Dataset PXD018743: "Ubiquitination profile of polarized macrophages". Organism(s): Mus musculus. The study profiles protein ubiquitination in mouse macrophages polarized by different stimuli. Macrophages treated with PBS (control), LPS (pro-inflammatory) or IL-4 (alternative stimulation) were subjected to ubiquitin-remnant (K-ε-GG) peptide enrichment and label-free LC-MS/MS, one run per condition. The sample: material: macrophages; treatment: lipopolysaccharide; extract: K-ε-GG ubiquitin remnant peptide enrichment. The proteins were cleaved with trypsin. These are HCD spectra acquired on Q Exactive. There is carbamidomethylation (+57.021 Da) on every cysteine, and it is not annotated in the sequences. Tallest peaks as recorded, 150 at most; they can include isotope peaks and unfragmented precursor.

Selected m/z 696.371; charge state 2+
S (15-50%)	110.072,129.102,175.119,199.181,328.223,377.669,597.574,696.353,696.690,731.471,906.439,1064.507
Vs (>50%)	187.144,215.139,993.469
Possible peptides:
1. TLLASACK(gg)ASQK: 0.85
Formula: C57H102N18O20S | Monoisotopic mass: 1390.7238 Da | Backbone bonds with an ion: 4 of 11 | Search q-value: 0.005 | Protein's organism: Mus musculus | Measured neutral mass: 1390.727 Da | Order taken from the database: T1-L2, A6-K12
Fragment matches: [(129.10, "y1-H2O"), (187.14, "a2"), (215.14, "b2"), (328.22, "b3"), (906.44, "y7"), (993.47, "y8"), (1064.51, "y9")]